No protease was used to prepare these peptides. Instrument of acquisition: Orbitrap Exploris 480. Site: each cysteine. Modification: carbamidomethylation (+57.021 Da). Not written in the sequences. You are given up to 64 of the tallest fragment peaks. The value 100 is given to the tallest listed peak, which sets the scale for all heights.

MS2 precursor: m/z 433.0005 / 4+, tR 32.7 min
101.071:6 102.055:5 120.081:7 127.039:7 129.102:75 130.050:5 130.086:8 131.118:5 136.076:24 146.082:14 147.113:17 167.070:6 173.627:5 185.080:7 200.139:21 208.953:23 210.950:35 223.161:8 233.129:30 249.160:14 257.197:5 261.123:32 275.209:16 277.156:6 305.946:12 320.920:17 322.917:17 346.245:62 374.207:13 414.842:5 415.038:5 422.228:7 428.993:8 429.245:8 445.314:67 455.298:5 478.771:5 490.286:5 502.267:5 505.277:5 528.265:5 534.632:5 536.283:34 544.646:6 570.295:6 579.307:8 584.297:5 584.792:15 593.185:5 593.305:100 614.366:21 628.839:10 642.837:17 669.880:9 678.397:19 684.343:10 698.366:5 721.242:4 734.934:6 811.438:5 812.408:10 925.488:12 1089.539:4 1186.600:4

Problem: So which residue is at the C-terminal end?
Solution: It is lysine (K).

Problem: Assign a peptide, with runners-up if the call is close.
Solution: PYLQGQRLDNVVAKK, probability 99%

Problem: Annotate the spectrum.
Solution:
- imm(Q), 101.071
- y1-H2O, 129.102
- y1-NH3, 130.086
- imm(Y), 136.076
- y1, 147.113
- y3++, 173.627
- int AK, 200.139
- y4++, 223.161
- a2, 233.129
- int YL-CO, 249.160
- y2-H2O, 257.197
- b2, 261.123
- y2, 275.209
- int YL, 277.156
- y3, 346.245
- b3, 374.207
- b7++, 422.228
- y4, 445.314
- b8++, 478.771
- b4, 502.267
- b9++, 536.283
- y14+++, 544.646
- b10-H2O++, 584.297
- b10-NH3++, 584.792
- b10++, 593.305
- y11++, 614.366
- b11++, 642.837
- y12-NH3++, 669.880
- y12++, 678.397
- y13++, 734.934

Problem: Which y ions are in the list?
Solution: y1, y2, y3, y4, y11, y12, y13 and y14.

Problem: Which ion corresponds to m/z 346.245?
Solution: m/z 346.245 = y3; the last 3 residues (AKK), charge 1+.

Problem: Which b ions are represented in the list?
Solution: b2, b3, b4, b7, b8, b9, b10 and b11.